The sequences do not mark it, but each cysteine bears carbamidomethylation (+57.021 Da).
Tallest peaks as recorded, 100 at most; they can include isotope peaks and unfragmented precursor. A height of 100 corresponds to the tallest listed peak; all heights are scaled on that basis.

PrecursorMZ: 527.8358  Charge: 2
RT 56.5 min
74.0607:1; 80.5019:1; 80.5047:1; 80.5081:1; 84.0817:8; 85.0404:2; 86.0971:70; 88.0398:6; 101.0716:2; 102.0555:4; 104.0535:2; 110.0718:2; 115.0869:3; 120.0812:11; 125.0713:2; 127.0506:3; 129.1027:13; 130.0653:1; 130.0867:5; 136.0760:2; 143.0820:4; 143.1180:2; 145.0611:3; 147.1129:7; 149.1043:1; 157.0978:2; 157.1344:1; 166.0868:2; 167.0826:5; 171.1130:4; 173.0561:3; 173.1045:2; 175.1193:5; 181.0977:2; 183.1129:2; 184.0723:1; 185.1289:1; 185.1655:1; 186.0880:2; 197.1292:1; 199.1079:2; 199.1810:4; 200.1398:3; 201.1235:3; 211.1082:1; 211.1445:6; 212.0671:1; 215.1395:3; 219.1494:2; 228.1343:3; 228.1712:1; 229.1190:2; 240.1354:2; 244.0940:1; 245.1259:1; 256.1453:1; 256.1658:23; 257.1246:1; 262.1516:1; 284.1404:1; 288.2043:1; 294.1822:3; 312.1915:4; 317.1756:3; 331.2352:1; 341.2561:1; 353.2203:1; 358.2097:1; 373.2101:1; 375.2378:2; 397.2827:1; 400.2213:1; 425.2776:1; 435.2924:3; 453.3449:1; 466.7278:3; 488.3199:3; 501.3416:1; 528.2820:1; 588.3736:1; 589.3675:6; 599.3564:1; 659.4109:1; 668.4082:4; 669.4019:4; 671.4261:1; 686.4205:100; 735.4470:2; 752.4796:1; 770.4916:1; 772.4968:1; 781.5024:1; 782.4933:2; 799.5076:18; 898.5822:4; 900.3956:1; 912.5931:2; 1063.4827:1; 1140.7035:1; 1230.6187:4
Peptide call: AAIIPTILSR
Estimated confidence: high
Next best: none
Modifications: none; Elemental formula: C48H87N13O13; Calculated mass: 1053.6546 Da; Bond coverage: 8 of 9; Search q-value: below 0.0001; Neutral mass: 1053.657 Da
Annotated peaks:
- imm T, 74.0607
- imm L/I, 86.0971
- a2, 115.0869
- b2-18, 125.0713
- b2, 143.0820
- int. AI-28, 157.1344
- int. PT-28, 171.1130
- y1, 175.1193
- int. PT-18, 181.0977
- int. LS-18, 183.1129
- int. AI, 185.1289
- int. TI-18, 197.1292
- int. PT, 199.1079
- int. LS, 201.1235
- int. IP, 211.1445
- int. TI, 215.1395
- a3, 228.1712
- y2-17, 245.1259
- b3, 256.1658
- y2, 262.1516
- int. IPT-18, 294.1822
- int. IPT, 312.1915
- y3-17, 358.2097
- y3, 375.2378
- int. IIPT, 425.2776
- y4, 488.3199
- y5, 589.3675
- y6-18, 668.4082
- y6, 686.4205
- y7-18, 781.5024
- y7, 799.5076
- y8, 912.5931

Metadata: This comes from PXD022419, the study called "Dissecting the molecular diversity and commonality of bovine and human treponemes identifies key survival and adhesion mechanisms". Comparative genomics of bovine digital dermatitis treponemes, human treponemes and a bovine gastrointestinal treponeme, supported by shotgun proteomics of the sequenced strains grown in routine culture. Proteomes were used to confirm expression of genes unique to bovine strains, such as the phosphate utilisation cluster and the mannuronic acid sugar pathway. Experimental condition: organism: Treponema phagedenis; material: cell pellet. Peptides were generated by digestion with trypsin. The mass spectrometer used for acquisition was Q Exactive.